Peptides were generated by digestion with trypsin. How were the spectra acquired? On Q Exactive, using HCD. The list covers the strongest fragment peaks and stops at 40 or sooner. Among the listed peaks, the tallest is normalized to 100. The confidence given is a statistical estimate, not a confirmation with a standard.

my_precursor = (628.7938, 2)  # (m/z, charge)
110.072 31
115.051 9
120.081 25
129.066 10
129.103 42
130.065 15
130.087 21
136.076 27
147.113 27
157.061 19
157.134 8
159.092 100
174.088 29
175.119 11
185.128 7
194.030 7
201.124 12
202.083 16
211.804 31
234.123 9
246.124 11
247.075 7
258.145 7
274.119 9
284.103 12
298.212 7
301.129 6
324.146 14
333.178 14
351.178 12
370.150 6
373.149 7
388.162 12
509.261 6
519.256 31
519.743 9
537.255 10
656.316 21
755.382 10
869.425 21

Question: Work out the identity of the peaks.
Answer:
| m/z | ion |
|---|---|
| 147.113 | y1 |
| 333.178 | y3 |
| 519.256 | y4 |
| 656.316 | y5 |
| 755.382 | y6 |
| 869.425 | y7 |
| 202.083 | b2 |
| 388.162 | b3 |
| 129.103 | y1-H2O |
| 130.087 | y1-NH3 |
| 258.145 | y2-H2O |
| 519.743 | y8-NH3²⁺ |
| 370.150 | b3-H2O |
| 174.088 | a2 |
| 246.124 | internal SW-CO |
| 274.119 | internal SW |
| 301.129 | internal WN |
| 324.146 | internal HW |
| 351.178 | internal NVH |
| 373.149 | internal WGE |
| 537.255 | internal WNVH |
| 110.072 | imm H |
| 159.092 | imm W |

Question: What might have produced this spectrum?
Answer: NSWNVHWGEK, probability 99%

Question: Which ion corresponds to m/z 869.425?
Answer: You are looking at y7 at m/z 869.425, which corresponds to the last 7 residues (NVHWGEK), charge 1+.

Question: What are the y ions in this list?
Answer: y1, y3, y4, y5, y6 and y7.

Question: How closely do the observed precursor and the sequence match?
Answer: The deviation from the calculated m/z of 628.7940 is -0.3 ppm.

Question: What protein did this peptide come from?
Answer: Cathepsin L (A0A1I8GYX4), residues 382 to 391 (shared; other genes: 5).